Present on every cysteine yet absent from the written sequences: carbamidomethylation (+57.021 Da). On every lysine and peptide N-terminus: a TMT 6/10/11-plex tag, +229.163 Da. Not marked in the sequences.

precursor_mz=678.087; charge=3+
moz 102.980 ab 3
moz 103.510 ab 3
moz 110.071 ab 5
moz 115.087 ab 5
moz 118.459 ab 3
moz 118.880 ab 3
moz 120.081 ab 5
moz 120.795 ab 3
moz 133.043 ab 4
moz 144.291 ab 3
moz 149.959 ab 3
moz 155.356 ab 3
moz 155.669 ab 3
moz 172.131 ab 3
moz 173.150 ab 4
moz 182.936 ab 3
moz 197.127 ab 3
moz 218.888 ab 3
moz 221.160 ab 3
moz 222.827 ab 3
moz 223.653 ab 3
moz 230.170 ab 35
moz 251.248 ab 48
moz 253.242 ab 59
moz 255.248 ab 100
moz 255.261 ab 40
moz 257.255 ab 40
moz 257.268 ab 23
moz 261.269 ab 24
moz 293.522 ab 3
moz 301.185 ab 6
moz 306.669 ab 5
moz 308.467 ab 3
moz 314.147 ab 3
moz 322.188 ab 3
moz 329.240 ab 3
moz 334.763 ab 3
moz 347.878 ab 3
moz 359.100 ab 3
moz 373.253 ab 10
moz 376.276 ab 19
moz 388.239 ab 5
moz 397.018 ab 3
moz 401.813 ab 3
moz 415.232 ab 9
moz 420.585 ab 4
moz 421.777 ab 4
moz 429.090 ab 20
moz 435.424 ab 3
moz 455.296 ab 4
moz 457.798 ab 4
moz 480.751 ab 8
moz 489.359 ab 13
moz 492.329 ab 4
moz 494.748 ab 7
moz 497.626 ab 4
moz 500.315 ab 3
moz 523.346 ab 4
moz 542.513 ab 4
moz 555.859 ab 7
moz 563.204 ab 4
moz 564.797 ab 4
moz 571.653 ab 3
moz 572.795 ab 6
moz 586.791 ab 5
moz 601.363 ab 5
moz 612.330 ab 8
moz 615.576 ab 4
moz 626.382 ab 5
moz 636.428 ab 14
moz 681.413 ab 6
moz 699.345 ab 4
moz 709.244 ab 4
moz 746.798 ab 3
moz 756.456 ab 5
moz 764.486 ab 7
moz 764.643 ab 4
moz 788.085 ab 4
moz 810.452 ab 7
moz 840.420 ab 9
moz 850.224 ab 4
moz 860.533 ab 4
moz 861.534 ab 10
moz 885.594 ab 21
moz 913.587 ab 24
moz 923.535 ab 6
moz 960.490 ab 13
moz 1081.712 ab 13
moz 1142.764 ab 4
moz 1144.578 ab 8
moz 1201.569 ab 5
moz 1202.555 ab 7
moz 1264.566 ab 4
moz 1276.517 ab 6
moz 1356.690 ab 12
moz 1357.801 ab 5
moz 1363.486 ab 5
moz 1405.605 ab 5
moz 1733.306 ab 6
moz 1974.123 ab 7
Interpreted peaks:
m/z 120.081: imm F
m/z 230.170: intact tag
m/z 373.253: b3++
m/z 376.276: y1+
m/z 388.239: b2+
m/z 421.777: b4++
m/z 523.346: y2+
m/z 681.413: y4+
m/z 810.452: y5+
m/z 885.594: a5+
m/z 913.587: b5+
m/z 923.535: y6+
Suggested sequence: ASKPAPVLESAFK
Conf.: strong, 90%
Order not shown by the fragments: A1-S2, P6-V7, S10-A11

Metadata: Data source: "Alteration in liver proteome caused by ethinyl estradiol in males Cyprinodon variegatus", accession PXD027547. Sample organism: Cyprinodon variegatus. Conditions of this sample: run type: fraction series; material: liver; sex: male; TMT mix: 5 ethinyl estradiol 100 ng/L pools and 5 solvent control (DMSO) pools; time: 7 days exposure. The proteins were cleaved with trypsin. The measurements were made on LTQ Orbitrap Elite.